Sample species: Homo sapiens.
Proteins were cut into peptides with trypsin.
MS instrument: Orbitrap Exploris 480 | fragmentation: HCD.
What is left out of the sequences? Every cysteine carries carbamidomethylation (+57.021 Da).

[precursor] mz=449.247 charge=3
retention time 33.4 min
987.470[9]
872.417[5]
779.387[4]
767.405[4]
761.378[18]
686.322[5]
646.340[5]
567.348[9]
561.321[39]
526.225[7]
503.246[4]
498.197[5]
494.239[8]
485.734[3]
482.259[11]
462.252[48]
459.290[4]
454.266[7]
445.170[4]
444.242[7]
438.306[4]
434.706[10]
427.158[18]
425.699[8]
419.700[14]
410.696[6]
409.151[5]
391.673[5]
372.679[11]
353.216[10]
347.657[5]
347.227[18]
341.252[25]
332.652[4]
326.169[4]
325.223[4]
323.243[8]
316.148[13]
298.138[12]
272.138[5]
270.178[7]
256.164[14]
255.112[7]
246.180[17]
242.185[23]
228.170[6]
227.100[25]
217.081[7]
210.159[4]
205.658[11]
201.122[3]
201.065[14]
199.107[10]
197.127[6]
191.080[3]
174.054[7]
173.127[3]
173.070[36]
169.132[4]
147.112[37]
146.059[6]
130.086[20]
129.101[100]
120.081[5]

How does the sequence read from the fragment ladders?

Precursor: m/z 449.247; charge: 3+; neutral mass: 1344.719 Da.

The y series goes from the C-terminus, and its starting value is water plus a proton (19.018):
y1 147.112: +128.094 = K
y2 246.180: +99.068 = V
y3 347.227: +101.047 = T
y4 462.252: +115.025 = D
y5 561.321: +99.069 = V
y? 779.387: +218.066 = a gap that fits A + M(+15.99), or M + S (order open)
From the last y ion up to MH+: 566.34 = a gap (residues unknown)

b series (read from the N-terminus; start 1.007, a proton):
b2 242.185: +241.178 = a gap that fits K + L/I (order open)
b3 341.252: +99.067 = V
b4 438.306: +97.054 = P
b5 567.348: +129.042 = E

So far the sequence reads [gap 241.178]VPE[gap 218.066]VDTVK, with masses in place of the unread parts.

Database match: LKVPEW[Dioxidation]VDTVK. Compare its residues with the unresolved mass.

- LK: calculated 241.179, observed 241.178
- W[Dioxidation]: calculated 218.069, observed 218.066
Its calculated mass is 1344.729 Da, and the precursor gives 1344.719.

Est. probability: 0.90
Fragment matches: 129.101: y1-H2O, 130.086: y1-NH3, 147.112: y1, 228.170: y2-H2O, 242.185: b2, 246.180: y2, 298.138: VDT-H2O internal, 316.148: VDT internal, 323.243: b3-H2O, 325.223: KVP internal, 326.169: VPE internal, 341.252: b3, 347.227: y3, 427.158: PEW[Dioxidation]-H2O internal, 438.306: b4, 444.242: y4-H2O, 445.170: PEW[Dioxidation] internal, 454.266: KVPE internal, 462.252: y4, 494.239: y8-H2O++, 503.246: y8++, 561.321: y5, 567.348: b5, 761.378: y6-H2O, 767.405: b6-H2O, 779.387: y6, 987.470: y8-H2O